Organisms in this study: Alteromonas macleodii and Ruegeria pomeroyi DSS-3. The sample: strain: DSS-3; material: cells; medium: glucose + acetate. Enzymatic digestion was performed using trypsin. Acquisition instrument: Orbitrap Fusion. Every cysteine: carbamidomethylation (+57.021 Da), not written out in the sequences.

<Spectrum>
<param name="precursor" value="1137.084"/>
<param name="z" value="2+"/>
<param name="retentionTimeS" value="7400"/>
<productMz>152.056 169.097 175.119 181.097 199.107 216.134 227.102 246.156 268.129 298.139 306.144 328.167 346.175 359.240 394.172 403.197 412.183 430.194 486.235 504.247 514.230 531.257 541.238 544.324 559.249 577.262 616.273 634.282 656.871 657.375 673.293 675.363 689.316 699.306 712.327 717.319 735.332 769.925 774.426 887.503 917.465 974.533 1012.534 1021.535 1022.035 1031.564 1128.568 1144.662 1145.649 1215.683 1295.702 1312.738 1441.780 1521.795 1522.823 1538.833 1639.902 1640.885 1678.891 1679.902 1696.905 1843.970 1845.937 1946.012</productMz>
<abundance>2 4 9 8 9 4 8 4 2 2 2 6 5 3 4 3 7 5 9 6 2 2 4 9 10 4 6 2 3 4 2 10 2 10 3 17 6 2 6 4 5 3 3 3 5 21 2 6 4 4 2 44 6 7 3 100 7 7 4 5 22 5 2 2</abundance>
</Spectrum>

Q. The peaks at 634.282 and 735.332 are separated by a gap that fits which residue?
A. The two peaks differ by 101.050; this matches threonine (T), residue mass 101.048.

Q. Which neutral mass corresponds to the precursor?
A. 2272.153 Da, i.e. (m/z − 1.00728) × 2.

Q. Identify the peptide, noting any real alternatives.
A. SGSPTFGTPEPALGSLVMGQLAR, high

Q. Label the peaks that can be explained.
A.
| m/z | ion |
|---|---|
| 169.097 | int PA |
| 175.119 | y1 |
| 181.097 | int PT-H2O |
| 199.107 | int PT |
| 227.102 | int PE |
| 246.156 | y2 |
| 298.139 | int EPA |
| 306.144 | int TFG |
| 328.167 | int PTF-H2O |
| 346.175 | int PTF |
| 359.240 | y3 |
| 403.197 | int PTFG |
| 412.183 | b5-H2O |
| 430.194 | b5 |
| 504.247 | int PTFGT |
| 544.324 | y5 |
| 559.249 | b6-H2O |
| 577.262 | b6 |
| 616.273 | b7-H2O |
| 634.282 | b7 |
| 656.871 | y13^2 |
| 657.375 | y13^2 iso1 |
| 675.363 | y6 |
| 717.319 | b8-H2O |
| 735.332 | b8 |
| 769.925 | y15^2 |
| 774.426 | y7 |
| 887.503 | y8 |
| 974.533 | y9 |
| 1012.534 | y20-H2O^2 |
| 1021.535 | y20^2 |
| 1022.035 | y20^2 iso1 |
| 1031.564 | y10 |
| 1128.568 | p-NH3^2 |
| 1144.662 | y11 |
| 1215.683 | y12 |
| 1295.702 | y13-NH3 |
| 1312.738 | y13 |
| 1441.780 | y14 |
| 1521.795 | y15-NH3 |
| 1538.833 | y15 |
| 1639.902 | y16 |
| 1678.891 | y17-H2O |
| 1679.902 | y17-H2O iso1 |
| 1696.905 | y17 |
| 1843.970 | y18 |

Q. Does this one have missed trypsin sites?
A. Zero missed sites.

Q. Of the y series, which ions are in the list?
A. y1, y2, y3, y5, y6, y7, y8, y9, y10, y11, y12, y13, y14, y15, y16, y17, y18 and y20.

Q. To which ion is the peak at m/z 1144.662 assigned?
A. Ion: y11. m/z: 1144.662. Corresponds to the last 11 residues (LGSLVMGQLAR), charge 1+.